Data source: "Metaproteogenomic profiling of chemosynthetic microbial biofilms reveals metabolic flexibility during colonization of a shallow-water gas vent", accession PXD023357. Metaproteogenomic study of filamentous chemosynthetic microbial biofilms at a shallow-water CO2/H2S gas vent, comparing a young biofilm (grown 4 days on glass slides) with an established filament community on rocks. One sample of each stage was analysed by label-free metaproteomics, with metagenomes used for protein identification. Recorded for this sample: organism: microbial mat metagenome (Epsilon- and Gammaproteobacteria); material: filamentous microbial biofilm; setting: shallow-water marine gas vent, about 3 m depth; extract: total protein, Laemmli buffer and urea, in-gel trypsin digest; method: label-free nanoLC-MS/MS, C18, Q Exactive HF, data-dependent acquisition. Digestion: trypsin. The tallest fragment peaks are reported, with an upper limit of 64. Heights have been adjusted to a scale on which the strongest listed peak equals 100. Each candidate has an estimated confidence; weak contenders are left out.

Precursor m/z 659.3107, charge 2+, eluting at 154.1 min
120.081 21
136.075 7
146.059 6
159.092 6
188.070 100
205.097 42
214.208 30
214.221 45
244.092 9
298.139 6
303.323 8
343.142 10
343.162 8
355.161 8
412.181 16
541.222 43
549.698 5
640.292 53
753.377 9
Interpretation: (pyro)-QSVGGEVLC(cam)SIW
ID confidence: 0.99
Mods: cyclisation to pyroglutamate on the N-terminus and carbamidomethylation on C9; Chemical formula: C58H88N14O19S; Theoretical neutral mass: 1316.6071 Da; Error: -0.2 ppm; Matched intensity: 47%; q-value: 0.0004; Neutral mass: 1316.607 Da
Fragment matches: y1 = 205.097, b3 = 298.139, b4 = 355.161, b5 = 412.181, b6 = 541.222, b7 = 640.292, b8 = 753.377, internal GGE = 244.092, internal VGGE = 343.162, imm W = 159.092